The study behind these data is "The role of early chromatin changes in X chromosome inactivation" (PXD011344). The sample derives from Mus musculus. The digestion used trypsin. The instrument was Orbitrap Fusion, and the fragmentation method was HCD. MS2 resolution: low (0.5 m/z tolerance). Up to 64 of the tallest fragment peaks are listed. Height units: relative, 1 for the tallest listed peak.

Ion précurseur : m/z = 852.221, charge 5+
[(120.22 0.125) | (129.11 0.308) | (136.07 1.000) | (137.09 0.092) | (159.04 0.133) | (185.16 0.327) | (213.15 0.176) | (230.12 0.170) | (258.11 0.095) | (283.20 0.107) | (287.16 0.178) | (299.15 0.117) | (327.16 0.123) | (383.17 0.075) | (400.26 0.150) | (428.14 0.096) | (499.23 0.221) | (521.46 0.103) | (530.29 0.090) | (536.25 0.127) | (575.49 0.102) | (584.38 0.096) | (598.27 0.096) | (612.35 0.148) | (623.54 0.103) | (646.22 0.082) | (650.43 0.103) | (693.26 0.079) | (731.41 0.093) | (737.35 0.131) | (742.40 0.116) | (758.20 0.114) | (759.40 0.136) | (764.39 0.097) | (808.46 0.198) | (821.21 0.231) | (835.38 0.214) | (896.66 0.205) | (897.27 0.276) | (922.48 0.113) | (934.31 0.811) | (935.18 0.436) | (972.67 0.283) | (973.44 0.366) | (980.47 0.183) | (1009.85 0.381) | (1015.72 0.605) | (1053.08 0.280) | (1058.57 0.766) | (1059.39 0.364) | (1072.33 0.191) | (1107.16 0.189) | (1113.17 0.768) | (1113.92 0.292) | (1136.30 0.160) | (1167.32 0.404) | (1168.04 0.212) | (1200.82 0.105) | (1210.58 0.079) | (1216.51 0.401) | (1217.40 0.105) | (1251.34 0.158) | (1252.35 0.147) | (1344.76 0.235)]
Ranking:
1. VINDGLFYYEQDLWTEKFEPEYSQIKQEVENFKK (99%)
Modified residues: none
Matched intensity: 44%
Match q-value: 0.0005
Organism: Mus musculus
Observed mass: 4256.069 Da
Order taken from the database: V1-I2, D4-G5, Y9-Q11, D12-L13, F18-E21, Y22-I25, K26-E28, V29-E30, N31-K34
Explained peaks:
ion	m/z
imm. F	120.22
y1-H2O	129.11
imm. Y	136.07
imm. W	159.04
a2	185.16
b2	213.15
y2-NH3	258.11
a3	299.15
b3	327.16
y6(2+)	383.17
b5	499.23
y4	536.25
y9(2+)	575.49
a6	584.38
b6	612.35
a7	731.41
b7-NH3	742.40
b7	759.40
y6	764.39
y13(2+)	821.21
y21(3+)	896.66
b8	922.48
y22(3+) or y15(2+)	934.31
y23(3+)	972.67
y17(2+)	1072.33
y18(2+)	1136.30
y27(3+)	1167.32
y19(2+)	1200.82
y28-NH3(3+)	1210.58
y20(2+)	1251.34